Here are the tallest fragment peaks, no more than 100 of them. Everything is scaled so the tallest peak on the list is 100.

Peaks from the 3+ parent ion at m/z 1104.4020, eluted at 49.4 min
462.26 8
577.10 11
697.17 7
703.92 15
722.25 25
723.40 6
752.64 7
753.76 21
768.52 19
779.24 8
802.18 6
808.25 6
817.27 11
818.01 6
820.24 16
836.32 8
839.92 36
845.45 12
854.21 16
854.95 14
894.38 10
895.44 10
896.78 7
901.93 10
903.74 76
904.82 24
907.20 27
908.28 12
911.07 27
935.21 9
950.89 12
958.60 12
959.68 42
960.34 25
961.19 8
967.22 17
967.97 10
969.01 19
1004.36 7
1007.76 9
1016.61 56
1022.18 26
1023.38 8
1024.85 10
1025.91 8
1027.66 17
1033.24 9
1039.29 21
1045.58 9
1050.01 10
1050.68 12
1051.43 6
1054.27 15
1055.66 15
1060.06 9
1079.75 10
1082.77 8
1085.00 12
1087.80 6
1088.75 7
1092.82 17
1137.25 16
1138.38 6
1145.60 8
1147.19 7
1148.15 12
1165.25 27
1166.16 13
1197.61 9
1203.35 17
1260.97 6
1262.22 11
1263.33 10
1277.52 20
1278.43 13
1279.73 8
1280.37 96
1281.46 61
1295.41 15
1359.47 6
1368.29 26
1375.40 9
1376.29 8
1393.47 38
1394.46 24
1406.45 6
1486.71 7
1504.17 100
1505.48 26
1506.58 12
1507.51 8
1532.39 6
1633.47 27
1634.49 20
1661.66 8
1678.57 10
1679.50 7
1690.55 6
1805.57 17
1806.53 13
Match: (tmt)-M(ox)ESEGGADDS(ph)AEEGDLLDDDDNEDRGDD (high, 99%)
Modifications: a TMT 6/10/11-plex tag on the N-terminus, oxidation on M1 and phosphorylation on S10; Precursor error: -2.9 ppm; Intensity explained: 65%; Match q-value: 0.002; Protein's organism: Homo sapiens; Measured neutral mass: 3310.184 Da; Peptide ends: one end was not made by the enzyme
Peaks accounted for:
mz,ion
462.26,y4
577.10,y5
697.17,y12^2
722.25,b4
723.40,b4 M+1
753.76,y13^2
779.24,b5
820.24,y7
836.32,b6
839.92,y15^2
854.21,b15-H3PO4^2
894.38,b15-H2O^2
903.74,b15^2
907.20,b7
908.28,b7 M+1
911.07,b16-H3PO4^2
935.21,y8
950.89,b16-H2O^2
959.68,b16^2
967.22,b17-H3PO4^2
969.01,y17^2
1016.61,b17^2
1022.18,b8
1023.38,b8 M+1
1024.85,b18-H3PO4^2
1033.24,y9-NH3
1050.01,y9
1087.80,y19^2
1137.25,b9
1138.38,b9 M+1
1145.60,y20^2
1147.19,y10-H2O
1165.25,y10
1166.16,y10 M+1
1197.61,b21-H3PO4^2
1203.35,y21^2
1262.22,y11-H2O
1263.33,y11-H2O M+1
1277.52,b11-H3PO4
1278.43,b11-H3PO4 M+1
1280.37,y11
1281.46,y11 M+1
1295.41,y24^2
1368.29,b23^2
1375.40,b11
1376.29,b11 M+1
1393.47,y12
1394.46,y12 M+1
1406.45,b12-H3PO4
1633.47,b13
1634.49,b13 M+1
1678.57,y15
1679.50,y15 M+1
1690.55,b14
1805.57,b15
1806.53,b15 M+1

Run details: Sample source (organism): Homo sapiens. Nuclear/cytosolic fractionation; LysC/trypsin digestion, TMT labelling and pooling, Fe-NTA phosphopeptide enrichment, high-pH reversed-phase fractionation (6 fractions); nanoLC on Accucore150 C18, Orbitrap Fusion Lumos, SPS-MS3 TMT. Sample conditions: strain: HEK293T; material: cells; extract: phosphopeptide enrichment (Fe-NTA); fraction: 1. The proteins had been digested by trypsin. Fragmentation: CID; instrument: Orbitrap Fusion Lumos. Low-resolution MS/MS; allow 0.5 m/z on fragment masses.